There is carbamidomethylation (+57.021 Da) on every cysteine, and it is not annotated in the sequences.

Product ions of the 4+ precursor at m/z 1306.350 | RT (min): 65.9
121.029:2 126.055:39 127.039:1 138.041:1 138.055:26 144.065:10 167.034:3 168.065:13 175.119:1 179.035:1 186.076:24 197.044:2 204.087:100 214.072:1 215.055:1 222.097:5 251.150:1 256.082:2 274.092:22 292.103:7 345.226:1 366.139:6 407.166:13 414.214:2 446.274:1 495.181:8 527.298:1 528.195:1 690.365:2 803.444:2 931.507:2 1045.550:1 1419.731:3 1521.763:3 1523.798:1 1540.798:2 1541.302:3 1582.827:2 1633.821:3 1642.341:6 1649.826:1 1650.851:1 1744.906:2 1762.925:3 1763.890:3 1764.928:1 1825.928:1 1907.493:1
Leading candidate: IHYLYLQNNFITELPVESFQNATGLR, glycosylated (about 2142 Da of glycan, composition uncertain) (0.90)
Precursor neutral mass: 5221.371 Da
Fragment ions: y(1) 175.12; y(3) 345.23; y(4) 446.27; b(2) 251.15; b(3) 414.21; b(4) 527.30; b(5) 690.37; b(6) 803.44; b(7) 931.51; b(8) 1045.55; b(11) 1419.73; b(13) 1649.83; b(14) 1762.93; b(14)-H2O 1744.91; oxonium HexNAc fragment 138.06; oxonium HexNAc fragment 144.07; oxonium HexNAc-2H2O 168.07; oxonium HexNAc-H2O 186.08; oxonium HexNAc 204.09; oxonium NeuAc-H2O 274.09; oxonium NeuAc 292.10; oxonium HexHexNAc 366.14; oxonium Hex2HexNAc 528.20; Y0 2+ 1540.80; Y1 2+ 1642.34; Y0 2+ 13C 1541.30

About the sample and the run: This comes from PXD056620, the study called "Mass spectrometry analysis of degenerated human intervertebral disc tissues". The origin of the sample is Homo sapiens. Degenerated human intervertebral disc tissues from patients undergoing surgery for low back pain were graded histologically as mild or severe degeneration. Label-free proteomics compared protein abundance between the two groups, with matched plasma also analysed. Recorded for this sample: material: intervertebral disc; clinical group: degenerative disc disease. Proteolytic enzyme: trypsin. MS2 spectra: HCD, acquired on Q Exactive HF.